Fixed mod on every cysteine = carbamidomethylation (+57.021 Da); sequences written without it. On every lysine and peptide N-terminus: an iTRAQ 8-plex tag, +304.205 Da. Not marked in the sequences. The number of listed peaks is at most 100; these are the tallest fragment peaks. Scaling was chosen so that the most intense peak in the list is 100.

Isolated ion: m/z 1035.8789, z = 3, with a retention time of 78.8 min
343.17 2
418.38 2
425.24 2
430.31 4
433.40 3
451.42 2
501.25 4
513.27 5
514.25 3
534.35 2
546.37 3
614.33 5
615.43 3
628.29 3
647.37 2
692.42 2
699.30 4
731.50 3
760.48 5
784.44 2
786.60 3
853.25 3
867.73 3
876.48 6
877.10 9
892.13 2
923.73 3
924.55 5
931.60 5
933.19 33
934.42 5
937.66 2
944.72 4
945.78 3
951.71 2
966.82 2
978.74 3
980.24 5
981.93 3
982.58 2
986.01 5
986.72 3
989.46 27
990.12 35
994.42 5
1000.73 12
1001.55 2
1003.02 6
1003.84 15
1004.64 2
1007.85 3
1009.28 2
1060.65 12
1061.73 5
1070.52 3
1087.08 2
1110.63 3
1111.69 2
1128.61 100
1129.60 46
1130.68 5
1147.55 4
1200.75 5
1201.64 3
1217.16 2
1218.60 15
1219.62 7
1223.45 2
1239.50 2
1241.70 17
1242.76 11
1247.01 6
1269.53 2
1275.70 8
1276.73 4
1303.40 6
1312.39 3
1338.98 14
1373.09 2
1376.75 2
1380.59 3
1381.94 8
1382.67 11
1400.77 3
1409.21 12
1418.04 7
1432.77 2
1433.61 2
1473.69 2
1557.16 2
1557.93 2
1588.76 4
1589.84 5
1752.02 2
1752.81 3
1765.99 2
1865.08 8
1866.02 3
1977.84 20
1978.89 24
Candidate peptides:
* QLANSLESAGPTDYLLPSCGIIASAPR (almost certain, 99%)
Theoretical neutral mass: 3104.6119 Da | Error: +1.0 ppm | Bond coverage: 17 of 26 | Order not fixed by the main ion series: A3-N4, S5-L6, P11-D13, P17-C19, G20-I21, A25-R27
Assigned peaks: 343.17 [y3]; 430.31 [y4]; 433.40 [b1]; 501.25 [y5]; 546.37 [b2]; 614.33 [y6]; 731.50 [b4]; 784.44 [y8]; 876.48 [b14++]; 931.60 [b6]; 933.19 [b15++]; 980.24 [y19++]; 989.46 [b16++]; 1060.65 [b7]; 1061.73 [b7 iso1]; 1110.63 [y11-H2O]; 1111.69 [y11-H2O iso1]; 1128.61 [y11]; 1129.60 [y11 iso1]; 1200.75 [b9-H2O]; 1218.60 [b9]; 1219.62 [b9 iso1]; 1241.70 [y12]; 1242.76 [y12 iso1]; 1275.70 [b10]; 1276.73 [b10 iso1]; 1303.40 [b22++]; 1338.98 [b23++]; 1382.67 [b24++]; 1409.21 [b25-H2O++ or b25-NH3++]; 1588.76 [b13]; 1752.02 [b14]; 1865.08 [b15]; 1866.02 [b15 iso1]

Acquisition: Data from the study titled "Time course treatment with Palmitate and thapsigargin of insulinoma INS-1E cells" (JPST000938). The sample is from Rattus rattus. Proteolytic enzyme: trypsin. These are CID spectra acquired on LTQ Orbitrap Velos. Fragment tolerance: 0.5 m/z.